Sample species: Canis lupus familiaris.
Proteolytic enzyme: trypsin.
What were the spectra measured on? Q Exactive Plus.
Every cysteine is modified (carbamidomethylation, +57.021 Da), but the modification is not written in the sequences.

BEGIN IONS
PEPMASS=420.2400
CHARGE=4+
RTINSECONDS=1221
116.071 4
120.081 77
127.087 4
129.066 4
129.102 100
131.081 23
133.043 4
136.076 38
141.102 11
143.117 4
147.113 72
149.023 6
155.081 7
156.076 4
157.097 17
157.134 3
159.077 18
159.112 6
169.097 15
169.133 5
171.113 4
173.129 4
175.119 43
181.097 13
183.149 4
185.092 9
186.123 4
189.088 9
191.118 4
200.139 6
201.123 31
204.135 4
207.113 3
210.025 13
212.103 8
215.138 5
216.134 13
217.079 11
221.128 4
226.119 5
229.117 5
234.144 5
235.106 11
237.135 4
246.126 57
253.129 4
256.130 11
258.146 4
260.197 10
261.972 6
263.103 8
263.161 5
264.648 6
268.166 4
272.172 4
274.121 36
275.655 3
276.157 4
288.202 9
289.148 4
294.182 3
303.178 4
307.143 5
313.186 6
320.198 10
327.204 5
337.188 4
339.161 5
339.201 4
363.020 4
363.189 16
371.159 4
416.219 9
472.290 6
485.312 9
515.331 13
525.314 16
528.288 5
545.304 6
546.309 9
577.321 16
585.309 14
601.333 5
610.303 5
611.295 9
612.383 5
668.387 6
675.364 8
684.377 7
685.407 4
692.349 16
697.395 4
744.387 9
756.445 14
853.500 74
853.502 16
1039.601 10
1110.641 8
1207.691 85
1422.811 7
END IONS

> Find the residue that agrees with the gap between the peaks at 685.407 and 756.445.
Gap of 71.038 observed, consistent with residue mass 71.037 for alanine (A).

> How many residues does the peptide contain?
It contains 17 residues.

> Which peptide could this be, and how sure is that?
ASPSKPASVPALRPGSR, 99%

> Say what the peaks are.
131.081 is a2, 159.077 is b2, 175.119 is y1, 256.130 is b3, 258.146 is internal ASV, 268.166 is internal VPA, 275.655 is b6-H2O(2+), 313.186 is internal PSK, 416.219 is y4, 545.304 is b12-NH3(2+), 668.387 is y13(2+), 685.407 is y6, 756.445 is y7, 853.500 is y8, 1039.601 is y10, 1110.641 is y11, 1207.691 is y12, 1422.811 is y14

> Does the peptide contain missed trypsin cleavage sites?
None were missed.

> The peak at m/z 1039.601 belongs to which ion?
m/z 1039.601 is identified as y10, representing the last 10 residues (SVPALRPGSR), charge 1+.

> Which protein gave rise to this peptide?
Microtubule-associated protein (MAP4, A0A8C0P3H4), residues 1997 to 2013.